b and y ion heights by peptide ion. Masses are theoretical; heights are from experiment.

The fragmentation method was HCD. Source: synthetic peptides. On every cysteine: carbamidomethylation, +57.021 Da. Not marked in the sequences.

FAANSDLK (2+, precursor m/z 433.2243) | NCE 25
147.113	0.06 <y1>
219.113	0.63 <b2>
260.197	0.25 <y2>
288.653	0.01 <y5²⁺>
290.150	0.06 <b3>
324.172	0.01 <y6²⁺>
359.690	0.02 <y7²⁺>
375.224	0.02 <y3>
404.193	0.01 <b4>
462.256	0.06 <y4>
491.225	0.01 <b5>
576.299	0.15 <y5>
606.252	0.02 <b6>
647.336	1.00 <y6>
718.373	0.44 <y7>

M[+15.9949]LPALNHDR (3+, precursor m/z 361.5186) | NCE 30
175.119	0.76 <y1>
214.106	0.26 <y3²⁺>
261.127	0.09 <b2>
271.128	0.15 <y4²⁺>
290.146	0.36 <y2>
327.670	0.21 <y5²⁺>
358.180	0.02 <b3>
363.188	0.35 <y6²⁺>
411.714	0.64 <y7²⁺>
427.205	0.58 <y3>
429.217	0.02 <b4>
468.257	0.02 <y8²⁺>
541.248	0.88 <y4>
654.332	1.00 <y5>
656.344	0.02 <b6>
725.369	0.89 <y6>
822.422	0.04 <y7>
935.506	0.01 <y8>

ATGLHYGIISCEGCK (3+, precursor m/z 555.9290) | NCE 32
147.113	0.09 <y1>
173.092	0.09 <b2>
307.143	0.08 <y2>
327.123	0.07 <y5²⁺>
364.165	0.29 <y3>
370.639	0.06 <y6²⁺>
427.181	0.02 <y7²⁺>
480.257	0.06 <b5>
493.208	0.21 <y4>
643.320	0.07 <b6>
653.238	0.31 <y5>
662.295	0.11 <y11²⁺>
700.341	0.31 <b7>
740.270	1.00 <y6>
747.347	0.13 <y13²⁺>
797.871	0.11 <y14²⁺>
813.425	0.61 <b8>
853.354	0.22 <y7>
926.509	0.07 <b9>
1023.460	0.16 <y9>
1186.523	0.13 <y10>

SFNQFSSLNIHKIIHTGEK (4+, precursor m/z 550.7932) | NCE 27
147.113	0.09 <y1>
235.108	0.45 <b2>
333.177	0.02 <y3>
342.687	0.02 <y6²⁺>
349.151	0.08 <b3>
434.225	0.08 <y4>
463.277	0.04 <y8²⁺>
477.209	0.09 <b4>
497.288	0.15 <y13³⁺>
526.298	0.59 <y14³⁺>
531.806	0.18 <y9²⁺>
571.283	0.08 <y5>
575.321	0.56 <y15³⁺>
588.348	0.08 <y10²⁺>
618.007	0.10 <y16³⁺>
624.278	0.06 <b5>
645.370	0.33 <y11²⁺>
656.022	0.50 <y17³⁺>
684.367	0.09 <y6>
701.912	0.19 <y12²⁺>
745.428	0.49 <y13²⁺>
788.944	1.00 <y14²⁺>
797.452	0.03 <y7>
862.478	0.97 <y15²⁺>
925.547	0.06 <y8>

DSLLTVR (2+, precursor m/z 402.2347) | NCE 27
175.119	0.08 <y1>
203.066	0.16 <b2>
244.663	0.01 <y4²⁺>
274.187	0.06 <y2>
301.205	0.02 <y5²⁺>
316.150	0.08 <b3>
344.721	0.01 <y6²⁺>
375.235	0.61 <y3>
429.234	0.01 <b4>
488.319	1.00 <y4>
601.403	0.41 <y5>
688.435	0.02 <y6>

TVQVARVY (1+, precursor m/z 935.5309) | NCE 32
201.123	0.10 <b2>
329.182	1.00 <b3>
428.250	0.35 <b4>
499.287	0.08 <b5>
607.356	0.10 <y5>
655.389	0.73 <b6>
754.457	0.27 <b7>

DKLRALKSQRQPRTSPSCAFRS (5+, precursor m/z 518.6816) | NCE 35
106.050	0.17 <y1>
205.113	0.03 <y3²⁺>
240.632	0.05 <y4²⁺>
244.129	0.05 <b2>
257.161	0.04 <b4²⁺>
262.151	0.11 <y2>
320.647	0.09 <y5²⁺>
349.221	0.02 <b6²⁺>
357.213	0.01 <b3>
399.579	0.03 <b10³⁺>
409.219	0.71 <y3>
412.690	0.01 <y7²⁺>
413.269	0.02 <b7²⁺>
442.265	0.16 <b11³⁺>
480.257	1.00 <y4>
559.946	0.01 <y14³⁺>
584.352	0.08 <b5>
588.957	0.13 <y15³⁺>
631.655	0.15 <y16³⁺>
640.287	0.38 <y5>
650.705	0.55 <b17³⁺>
669.350	0.04 <y17³⁺>
693.029	0.05 <y18³⁺>
704.048	0.07 <b18³⁺>
727.319	0.07 <y6>
727.727	0.02 <b19³⁺>
824.372	0.02 <y7>

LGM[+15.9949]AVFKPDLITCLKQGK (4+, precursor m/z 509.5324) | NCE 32
147.113	0.66 <y1>
171.113	0.52 <b2>
204.134	0.20 <y2>
318.148	0.31 <b3>
332.193	0.20 <y3>
367.205	0.14 <y6²⁺>
417.729	0.33 <y7²⁺>
424.904	0.28 <y11³⁺>
460.288	0.24 <y4>
467.603	0.13 <y12³⁺>
474.271	0.20 <y8²⁺>
488.252	0.18 <b9²⁺>
488.254	0.18 <b5>
530.813	0.12 <y9²⁺>
544.794	0.10 <b10²⁺>
573.327	0.30 <y15³⁺>
588.326	0.23 <y10²⁺>
601.336	0.31 <b11²⁺>
622.339	0.22 <y16³⁺>
636.853	1.00 <y11²⁺>
641.346	0.55 <y17³⁺>
700.900	0.29 <y12²⁺>
733.403	0.44 <y6>
774.434	0.36 <y13²⁺>
823.969	0.13 <y14²⁺>
834.450	0.75 <y7>
859.487	0.35 <y15²⁺>
860.470	0.21 <b8>
947.534	0.12 <y8>
975.497	0.25 <b9>
1272.698	0.23 <y11>

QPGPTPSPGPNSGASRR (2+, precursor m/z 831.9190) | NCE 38
175.119	1.00 <y1>
499.760	0.16 <y10²⁺>
591.802	0.46 <y12²⁺>
719.363	0.93 <y15²⁺>
744.863	0.36 <b16²⁺>
767.890	0.42 <y16²⁺>
998.513	0.10 <y10>
1182.597	0.16 <y12>

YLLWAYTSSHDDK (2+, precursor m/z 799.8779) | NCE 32
147.113	0.03 <y1>
262.140	0.09 <y2>
277.155	1.00 <b2>
377.167	0.05 <y3>
390.239	0.21 <b3>
476.704	0.01 <y8²⁺>
512.223	0.01 <y9²⁺>
514.226	0.15 <y4>
576.318	0.06 <b4>
601.258	0.12 <y5>
605.262	0.07 <y10²⁺>
647.355	0.06 <b5>
661.804	0.07 <y11²⁺>
688.290	0.19 <y6>
718.346	0.02 <y12²⁺>
789.337	0.28 <y7>
810.419	0.01 <b6>
952.401	0.52 <y8>
1023.438	0.76 <y9>
1209.517	0.51 <y10>
1322.601	0.23 <y11>
1337.616	0.01 <b11>
1435.685	0.01 <y12>

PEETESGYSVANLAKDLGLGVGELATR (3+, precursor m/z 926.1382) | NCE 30
175.119	0.13 <y1>
227.103	0.96 <b2>
276.167	0.08 <y2>
347.204	0.08 <y3>
356.145	0.81 <b3>
457.193	0.31 <b4>
458.267	0.03 <y9²⁺>
460.288	0.14 <y4>
586.235	0.37 <b5>
589.330	0.04 <y5>
646.352	0.51 <y6>
664.880	0.27 <y13²⁺>
673.268	0.16 <b6>
700.399	0.15 <y14²⁺>
730.289	0.04 <b7>
745.420	0.20 <y7>
756.941	0.09 <y15²⁺>
802.442	0.86 <y8>
813.962	0.12 <y16²⁺>
846.392	0.41 <b16²⁺>
849.481	0.31 <y17²⁺>
893.352	0.14 <b8>
899.015	0.14 <y18²⁺>
902.934	0.16 <b17²⁺>
915.526	0.24 <y9>
931.444	0.05 <b18²⁺>
942.531	0.47 <y19²⁺>
972.547	0.85 <y10>
980.384	0.09 <b9>
987.986	0.07 <b19²⁺>
1016.497	0.06 <b20²⁺>
1024.063	0.15 <y20²⁺>
1052.573	0.69 <y21²⁺>
1066.031	0.08 <b21²⁺>
1079.453	0.05 <b10>
1085.631	0.33 <y11>
1094.542	0.05 <b22²⁺>
1096.089	1.00 <y22²⁺>
1160.611	0.56 <y23²⁺>
1200.658	0.51 <y12>
1211.135	0.69 <y24²⁺>
1264.533	0.07 <b12>
1275.656	0.88 <y25²⁺>
1328.753	0.22 <y13>
1340.177	0.31 <y26²⁺>
1399.790	0.24 <y14>
1448.654	0.08 <b14>
1626.917	0.05 <y16>

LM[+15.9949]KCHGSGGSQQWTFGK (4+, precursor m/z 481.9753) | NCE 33
147.113	0.34 <y1>
204.134	0.99 <y2>
226.629	0.02 <y4²⁺>
261.127	0.16 <b2>
319.668	0.03 <y5²⁺>
344.485	0.02 <b10³⁺>
351.203	0.91 <y3>
372.170	0.03 <b6²⁺>
415.686	0.03 <b7²⁺>
444.197	0.05 <b8²⁺>
452.250	1.00 <y4>
472.707	0.21 <b9²⁺>
516.224	0.40 <b10²⁺>
548.265	0.15 <y10²⁺>
549.252	0.03 <b4>
580.253	0.20 <b11²⁺>
638.330	0.68 <y5>
644.282	0.09 <b12²⁺>
686.311	0.03 <b5>
766.388	0.14 <y6>
944.408	0.07 <b9>
1031.440	0.03 <b10>

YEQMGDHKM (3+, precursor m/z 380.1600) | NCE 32
150.058	0.38 <y1>
208.110	0.11 <y3²⁺>
278.153	0.84 <y2>
293.113	0.19 <b2>
294.134	0.16 <y5²⁺>
359.654	0.09 <y6²⁺>
415.212	0.77 <y3>
421.172	0.20 <b3>
495.211	0.08 <b8²⁺>
530.239	0.13 <y4>
587.261	1.00 <y5>
718.301	0.51 <y6>

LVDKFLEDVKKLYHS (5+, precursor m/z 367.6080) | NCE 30
106.050	0.32 <y1>
243.109	0.95 <y2>
292.176	1.00 <y7³⁺>
388.227	0.93 <y6²⁺>
406.172	0.35 <y3>
437.761	0.61 <y7²⁺>
495.274	0.33 <y8²⁺>
519.256	0.41 <y4>
541.291	0.14 <y13³⁺>
559.796	0.47 <y9²⁺>
603.350	0.11 <b5>
616.338	0.46 <y10²⁺>
647.351	0.84 <y5>
689.872	0.55 <y11²⁺>
775.446	0.34 <y6>